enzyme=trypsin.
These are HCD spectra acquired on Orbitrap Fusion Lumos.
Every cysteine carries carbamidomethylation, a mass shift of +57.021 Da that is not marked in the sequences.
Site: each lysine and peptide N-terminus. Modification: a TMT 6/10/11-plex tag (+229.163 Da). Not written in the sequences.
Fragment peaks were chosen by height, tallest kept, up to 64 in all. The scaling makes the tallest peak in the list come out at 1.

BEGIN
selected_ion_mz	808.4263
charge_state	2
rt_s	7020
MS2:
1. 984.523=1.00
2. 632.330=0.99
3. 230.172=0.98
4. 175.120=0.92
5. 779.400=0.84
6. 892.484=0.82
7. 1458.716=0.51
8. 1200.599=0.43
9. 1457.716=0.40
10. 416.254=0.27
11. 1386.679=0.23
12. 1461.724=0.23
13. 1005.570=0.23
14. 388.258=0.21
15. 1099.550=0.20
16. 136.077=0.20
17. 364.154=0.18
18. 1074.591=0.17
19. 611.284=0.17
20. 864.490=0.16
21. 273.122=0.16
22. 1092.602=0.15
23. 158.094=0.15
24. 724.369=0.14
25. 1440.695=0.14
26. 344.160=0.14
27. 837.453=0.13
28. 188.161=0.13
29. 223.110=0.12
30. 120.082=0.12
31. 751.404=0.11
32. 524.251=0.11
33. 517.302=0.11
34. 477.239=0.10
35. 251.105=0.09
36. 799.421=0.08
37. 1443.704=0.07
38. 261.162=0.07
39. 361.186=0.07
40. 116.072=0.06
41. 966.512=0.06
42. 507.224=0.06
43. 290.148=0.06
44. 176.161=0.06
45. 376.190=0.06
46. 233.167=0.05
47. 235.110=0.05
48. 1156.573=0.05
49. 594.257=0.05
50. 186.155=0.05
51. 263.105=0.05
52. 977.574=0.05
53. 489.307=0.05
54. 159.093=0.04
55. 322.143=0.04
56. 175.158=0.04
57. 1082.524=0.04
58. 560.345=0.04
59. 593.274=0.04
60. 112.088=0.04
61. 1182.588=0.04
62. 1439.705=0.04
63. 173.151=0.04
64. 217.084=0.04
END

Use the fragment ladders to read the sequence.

The precursor appears at m/z 808.4263 with charge 2+; its neutral mass is 1614.838 Da.

y series, C-terminal end first, starting from the mass of water plus a proton (19.018):
y1 175.120: +156.102 = R
y2 290.148: +115.028 = D
y3 361.186: +71.038 = A
y4 524.251: +163.065 = Y
y5 611.284: +87.033 = S
y6 724.369: +113.085 = L/I
y7 837.453: +113.084 = L/I
y8 984.523: +147.070 = F
y9 1099.550: +115.027 = D
y10 1200.599: +101.049 = T
MH+ minus the last y ion: 415.25 = W with the terminal +229.16

From a start of one proton (1.007), the b ions read from the N-terminal end:
b1 416.254: +415.247 = W with the terminal +229.16
b2 517.302: +101.048 = T
b3 632.330: +115.028 = D
b4 779.400: +147.070 = F
b5 892.484: +113.084 = L/I
b6 1005.570: +113.086 = L/I
b7 1092.602: +87.032 = S

Match = WTDFLISYADR, mass (calc.) = 1614.824 Da. The masses do not tell L from I, so that choice is not read from the ladders.

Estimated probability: 99%
Annotation: 984.52 -> y8, 632.33 -> b3, 230.17 -> tag ion, 175.12 -> y1, 779.40 -> b4, 892.48 -> b5, 1200.60 -> y10, 416.25 -> b1, 1005.57 -> b6, 388.26 -> a1, 1099.55 -> y9, 136.08 -> Imm-Y, 364.15 -> internal TDF, 1074.59 -> b7-H2O, 611.28 -> y5, 864.49 -> a5, 273.12 -> y2-NH3, 1092.60 -> b7, 158.09 -> y1-NH3, 724.37 -> y6, 344.16 -> y3-NH3, 837.45 -> y7, 223.11 -> internal SY-CO, 120.08 -> Imm-F, 751.40 -> a4, 524.25 -> y4, 517.30 -> b2, 477.24 -> internal TDFL, 251.11 -> internal SY, 799.42 -> p-H2O²⁺, 261.16 -> internal FL, 361.19 -> y3, 966.51 -> y8-H2O, 507.22 -> y4-NH3, 290.15 -> y2, 376.19 -> internal DFL, 233.17 -> internal FL-CO, 235.11 -> internal YA, 594.26 -> y5-NH3, 263.11 -> internal DF, 977.57 -> a6, 489.31 -> a2, 159.09 -> Imm-W, 322.14 -> internal SYA, 1082.52 -> y9-NH3, 593.27 -> y5-H2O, 112.09 -> Imm-R-NH3, 1182.59 -> y10-H2O, 217.08 -> internal TD